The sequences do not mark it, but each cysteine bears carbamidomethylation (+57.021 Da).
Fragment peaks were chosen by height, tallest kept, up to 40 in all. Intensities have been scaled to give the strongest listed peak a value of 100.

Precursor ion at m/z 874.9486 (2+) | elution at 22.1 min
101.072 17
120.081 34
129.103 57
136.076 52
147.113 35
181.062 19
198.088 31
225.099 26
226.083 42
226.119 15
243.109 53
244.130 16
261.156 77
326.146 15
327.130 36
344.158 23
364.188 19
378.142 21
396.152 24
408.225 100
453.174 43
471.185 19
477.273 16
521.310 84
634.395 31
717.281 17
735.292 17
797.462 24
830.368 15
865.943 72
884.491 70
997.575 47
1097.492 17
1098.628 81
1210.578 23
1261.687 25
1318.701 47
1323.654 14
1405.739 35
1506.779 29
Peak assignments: 101.072 a1 | 120.081 immonium F | 129.103 y1-H2O | 136.076 immonium Y | 147.113 y1 | 225.099 b2-H2O | 226.083 b2-NH3 | 243.109 b2 | 244.130 y2-NH3 | 261.156 y2 | 326.146 b3-H2O | 327.130 b3-NH3 | 344.158 b3 | 364.188 int. LSY | 408.225 y3 | 471.185 b5-NH3 | 477.273 int. LSYI | 521.310 y4 | 634.395 y5 | 735.292 b7-NH3 | 797.462 y6 | 865.943 p-H2O++ | 884.491 y7 | 997.575 y8 | 1097.492 b10-H2O | 1098.628 y9 | 1210.578 b11-H2O | 1261.687 y10 | 1318.701 y11 | 1323.654 b12-H2O | 1405.739 y12 | 1506.779 y13
Peptide candidates:
  QNTSGYTLSYIIFNK (confidence 99%)
Molecular formula: C80H121N19O25; Theoretical neutral mass: 1747.8781 Da; Cleavages seen: 13 of 14; Protein match: Gametocyte surface protein P230 (PFS230, P68874); Residues whose order the peaks leave open: Q1-N2

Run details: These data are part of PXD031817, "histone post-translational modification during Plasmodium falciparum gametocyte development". This sample is of Plasmodium falciparum 3D7 origin. Conditions of this sample: strain: 3D7; material: gametocytes; extract: acid-extracted histones, in-gel digest. The digesting enzyme was trypsin. Spectra from Q Exactive Plus.